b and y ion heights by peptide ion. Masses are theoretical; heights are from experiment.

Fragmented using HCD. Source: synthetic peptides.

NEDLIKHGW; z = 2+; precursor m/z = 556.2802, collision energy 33
[205.097,16] [y1]; [244.093,62] [b2]; [262.119,32] [y2]; [320.682,2] [y5^2]
[359.120,52] [b3]; [377.224,8] [y6^2]; [399.178,100] [y3]; [425.725,3] [b7^2]
[434.737,18] [y7^2]; [454.235,4] [b8^2]; [472.204,20] [b4]; [499.259,19] [y8^2]
[527.273,54] [y4]; [585.288,4] [b5]; [640.357,43] [y5]; [753.441,30] [y6]
[850.442,7] [b7]; [868.468,61] [y7]; [907.463,4] [b8]; [997.510,6] [y8]

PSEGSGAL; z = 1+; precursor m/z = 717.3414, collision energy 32
[132.102,8] [y1]; [185.092,66] [b2]; [203.139,19] [y2]; [260.160,12] [y3]
[314.135,100] [b3]; [347.193,11] [y4]; [371.156,73] [b4]; [404.214,24] [y5]
[458.188,64] [b5]; [515.210,26] [b6]; [533.257,24] [y6]; [586.247,86] [b7]
[620.289,27] [y7]

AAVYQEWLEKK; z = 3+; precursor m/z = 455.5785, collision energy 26
[138.108,1] [y2^2]; [143.081,29] [b2]; [147.113,6] [y1]; [242.150,7] [b3]
[275.208,14] [y2]; [352.211,1] [y5^2]; [404.250,8] [y3]; [416.732,1] [y6^2]
[480.761,14] [y7^2]; [517.334,10] [y4]; [562.293,100] [y8^2]; [611.827,100] [y9^2]
[647.346,40] [y10^2]; [703.414,16] [y5]; [832.456,27] [y6]; [960.515,22] [y7]
[1123.578,11] [y8]

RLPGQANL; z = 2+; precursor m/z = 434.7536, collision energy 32
[132.102,24] [y1]; [212.637,3] [b4^2]; [246.145,13] [y2]; [270.192,53] [b2]
[276.666,12] [b5^2]; [312.185,7] [b6^2]; [317.182,1] [y3]; [424.267,44] [b4]
[552.325,100] [b5]; [599.315,4] [y6]; [623.362,48] [b6]; [737.405,44] [b7]

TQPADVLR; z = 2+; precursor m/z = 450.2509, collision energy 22
[230.114,50] [b2]; [335.698,26] [y6^2]; [387.271,2] [y3]; [502.298,1] [y4]
[573.336,2] [y5]; [670.388,100] [y6]

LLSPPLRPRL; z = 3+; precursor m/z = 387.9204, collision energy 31
[227.175,6] [b2]; [376.250,4] [y6^2]; [385.256,4] [y3]; [424.777,26] [y7^2]
[468.293,100] [y8^2]; [515.830,7] [b9^2]; [524.835,36] [y9^2]; [621.397,3] [b6]
[751.494,8] [y6]; [848.547,2] [y7]

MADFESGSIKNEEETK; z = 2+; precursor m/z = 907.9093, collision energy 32
[147.113,22] [y1]; [203.085,26] [b2]; [248.160,56] [y2]; [318.112,100] [b3]
[377.203,12] [y3]; [465.180,11] [b4]; [506.246,15] [y4]; [567.786,2] [y10^2]
[594.223,13] [b5]; [611.302,18] [y11^2]; [635.288,9] [y5]; [675.823,8] [y12^2]
[681.255,4] [b6]; [738.276,3] [b7]; [749.331,61] [y6]; [806.870,29] [y14^2]
[825.308,4] [b8]; [842.389,16] [y15^2]; [877.426,40] [y7]; [938.392,3] [b9]
[990.510,15] [y8]; [1077.542,14] [y9]; [1134.564,34] [y10]; [1180.530,3] [b11]
[1221.596,59] [y11]; [1309.573,5] [b12]; [1350.638,27] [y12]; [1438.615,5] [b13]
[1497.707,7] [y13]; [1567.658,7] [b14]; [1612.734,5] [y14]

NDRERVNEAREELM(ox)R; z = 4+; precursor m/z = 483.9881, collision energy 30
[175.119,16] [y1]; [230.077,2] [b2]; [322.154,5] [y2]; [336.165,13] [b5^2]
[386.178,2] [b3]; [414.210,15] [b10^3]; [435.238,13] [y3]; [442.720,10] [b7^2]
[457.224,15] [b11^3]; [460.735,69] [y7^2]; [473.577,11] [y11^3]; [500.238,28] [b12^3]
[507.242,100] [b8^2]; [515.221,5] [b4]; [516.591,11] [y12^3]; [525.256,8] [y8^2]
[537.933,15] [b13^3]; [542.760,8] [b9^2]; [564.281,5] [y4]; [582.277,13] [y9^2]
[586.944,18] [b14^3]; [631.812,7] [y10^2]; [693.324,5] [y5]

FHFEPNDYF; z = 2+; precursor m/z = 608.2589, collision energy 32
[166.086,71] [y1]; [285.135,60] [b2]; [329.150,17] [y2]; [329.653,2] [b5^2]
[386.674,3] [b6^2]; [432.203,46] [b3]; [444.188,14] [b7^2]; [525.719,1] [b8^2]
[561.246,91] [b4]; [655.272,4] [y5]; [658.298,5] [b5]; [772.341,13] [b6]
[887.368,100] [b7]; [1050.432,18] [b8]